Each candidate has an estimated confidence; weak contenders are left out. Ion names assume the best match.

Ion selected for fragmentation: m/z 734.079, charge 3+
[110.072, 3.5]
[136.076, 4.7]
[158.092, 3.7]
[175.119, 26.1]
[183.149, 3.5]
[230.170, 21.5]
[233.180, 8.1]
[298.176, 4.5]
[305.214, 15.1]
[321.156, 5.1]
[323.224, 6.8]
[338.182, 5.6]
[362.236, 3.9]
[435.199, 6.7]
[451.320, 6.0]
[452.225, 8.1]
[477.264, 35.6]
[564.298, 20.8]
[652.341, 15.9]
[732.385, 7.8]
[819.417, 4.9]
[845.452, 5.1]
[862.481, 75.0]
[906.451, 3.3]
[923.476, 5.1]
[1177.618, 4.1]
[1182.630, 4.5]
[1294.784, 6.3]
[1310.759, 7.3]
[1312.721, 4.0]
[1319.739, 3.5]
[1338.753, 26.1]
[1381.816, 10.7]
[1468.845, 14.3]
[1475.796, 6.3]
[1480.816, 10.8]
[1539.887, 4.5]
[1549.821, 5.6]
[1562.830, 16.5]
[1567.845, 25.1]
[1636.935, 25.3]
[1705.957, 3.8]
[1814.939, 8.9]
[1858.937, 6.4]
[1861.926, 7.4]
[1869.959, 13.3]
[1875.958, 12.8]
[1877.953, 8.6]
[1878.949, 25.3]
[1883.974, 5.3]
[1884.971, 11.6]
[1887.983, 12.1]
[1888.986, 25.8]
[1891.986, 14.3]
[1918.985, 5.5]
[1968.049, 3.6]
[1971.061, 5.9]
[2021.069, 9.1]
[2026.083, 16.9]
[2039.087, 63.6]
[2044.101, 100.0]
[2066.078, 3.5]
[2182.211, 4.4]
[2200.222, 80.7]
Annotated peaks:
175.119 → y1
338.182 → y2
452.225 → y3
652.341 → y5
862.481 → y7
1294.784 → y8
1381.816 → y9
1468.845 → y10
1539.887 → y11
1636.935 → y12
362.236 → b1
477.264 → b2
564.298 → b3
732.385 → b5
819.417 → b6
906.451 → b7
1338.753 → b8
158.092 → y1-17
321.156 → y2-17
435.199 → y3-17
845.452 → y7-17
1705.957 → y13-18
1310.759 → a8
2200.222 → parent
298.176 → internal PIS
136.076 → Y immonium
305.214 → tag ion
What it could be:
#1 (tmtpro)-GDSPASSK(tmtpro)PISINYR [very high]
Elemental formula: C84[13C]14H160N22[15N]4O30; Calculated monoisotopic mass: 2199.2145 Da; Matched intensity: 46%; Bonds covered: 12 of 14; Measured neutral mass: 2199.215 Da

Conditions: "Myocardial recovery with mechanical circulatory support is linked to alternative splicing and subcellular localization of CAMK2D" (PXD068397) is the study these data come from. The specimen is from Homo sapiens. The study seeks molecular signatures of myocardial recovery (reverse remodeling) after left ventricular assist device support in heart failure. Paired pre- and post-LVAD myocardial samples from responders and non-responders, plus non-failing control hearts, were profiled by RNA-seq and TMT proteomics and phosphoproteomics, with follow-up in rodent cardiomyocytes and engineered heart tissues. The protein sample was treated with trypsin for digestion. The mass spectrometer used for acquisition was Q Exactive HF-X. Multiply charged fragments may be listed at their singly charged m/z, since the data were charge-deconvoluted.